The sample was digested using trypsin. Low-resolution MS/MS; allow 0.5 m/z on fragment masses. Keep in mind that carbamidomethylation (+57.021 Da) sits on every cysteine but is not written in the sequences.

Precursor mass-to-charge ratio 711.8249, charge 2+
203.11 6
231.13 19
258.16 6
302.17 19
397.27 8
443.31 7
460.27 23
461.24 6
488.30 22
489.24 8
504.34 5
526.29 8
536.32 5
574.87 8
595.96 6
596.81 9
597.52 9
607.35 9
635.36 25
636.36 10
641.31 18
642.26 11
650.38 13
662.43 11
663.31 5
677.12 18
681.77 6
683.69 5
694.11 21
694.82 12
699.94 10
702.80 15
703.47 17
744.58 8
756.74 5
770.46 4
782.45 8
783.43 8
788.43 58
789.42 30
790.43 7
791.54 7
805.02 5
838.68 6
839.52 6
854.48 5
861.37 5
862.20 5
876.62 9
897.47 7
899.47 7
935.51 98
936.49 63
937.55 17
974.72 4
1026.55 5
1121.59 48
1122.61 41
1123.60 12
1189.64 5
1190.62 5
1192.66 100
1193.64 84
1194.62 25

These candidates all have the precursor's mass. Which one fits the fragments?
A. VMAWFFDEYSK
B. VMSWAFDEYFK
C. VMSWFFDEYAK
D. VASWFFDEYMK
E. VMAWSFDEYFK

A, sequence VMAWFFDEYSK. The counts of b and y ions that match are 17 for A, 7 for B, 6 for C, 2 for D and 9 for E.

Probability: 99%
Peak annotations: {"397.27": "y3", "526.29": "y4", "641.31": "y5", "788.43": "y6", "935.51": "y7", "1121.59": "y8", "1192.66": "y9", "596.81": "y9^2", "662.43": "y10^2", "231.13": "b2", "302.17": "b3", "488.30": "b4", "635.36": "b5", "782.45": "b6", "897.47": "b7", "1026.55": "b8", "1189.64": "b9", "770.46": "y6-18", "203.11": "a2", "460.27": "a4", "607.35": "a5", "702.80": "parent-18^2", "489.24": "b4 13C", "636.36": "b5 13C", "789.42": "y6 13C", "936.49": "y7 13C", "1122.61": "y8 13C", "1193.64": "y9 13C"}